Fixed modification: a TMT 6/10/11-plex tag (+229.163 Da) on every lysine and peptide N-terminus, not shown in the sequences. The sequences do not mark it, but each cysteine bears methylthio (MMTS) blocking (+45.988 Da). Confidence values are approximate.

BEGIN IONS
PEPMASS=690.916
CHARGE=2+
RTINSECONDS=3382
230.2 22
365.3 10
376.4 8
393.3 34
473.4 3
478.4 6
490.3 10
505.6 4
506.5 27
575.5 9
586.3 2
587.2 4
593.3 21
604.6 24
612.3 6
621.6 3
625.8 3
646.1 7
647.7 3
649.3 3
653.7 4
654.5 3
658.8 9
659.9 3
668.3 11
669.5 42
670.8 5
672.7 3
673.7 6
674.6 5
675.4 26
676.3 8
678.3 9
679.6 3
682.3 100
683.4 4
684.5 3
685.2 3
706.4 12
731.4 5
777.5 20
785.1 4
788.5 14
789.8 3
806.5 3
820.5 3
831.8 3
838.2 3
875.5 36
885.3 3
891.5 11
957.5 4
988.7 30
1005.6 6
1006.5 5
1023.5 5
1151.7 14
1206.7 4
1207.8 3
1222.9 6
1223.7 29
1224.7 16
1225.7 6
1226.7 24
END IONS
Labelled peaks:
376.4	y1+
490.3	y2+
675.4	y4+
788.5	y5+
875.5	y6+
988.7	y7+
393.3	b1+
506.5	b2+
593.3	b3+
706.4	b4+
777.5	b5+
891.5	b6+
1005.6	b7+
586.3	y3-H2O+
575.5	b3-H2O+
365.3	a1+
478.4	a2+
682.3	precursor-H2O++
676.3	y4+ iso1
1006.5	b7+ iso1
Hits:
* YLSLANNK | near certain, 99%
Mods: only the fixed ones; Formula: C57[13C]8H107N13[15N]2O17; Monoisotopic mass: 1379.8178 Da; Share of listed intensity explained: 55%; Protein match: Leucine-rich repeat-containing protein 15 (LRRC15, Q8TF66); Protein positions: 105-112; Precursor neutral mass: 1379.817 Da

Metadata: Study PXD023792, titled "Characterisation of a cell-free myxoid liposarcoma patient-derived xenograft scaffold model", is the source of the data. Origin (species): Homo sapiens. Sample conditions: material: decellularised tumour scaffold; clinical group: myxoid liposarcoma. Cleavage enzyme: trypsin. These are CID spectra acquired on Orbitrap Fusion. MS2 resolution: low (0.5 m/z tolerance).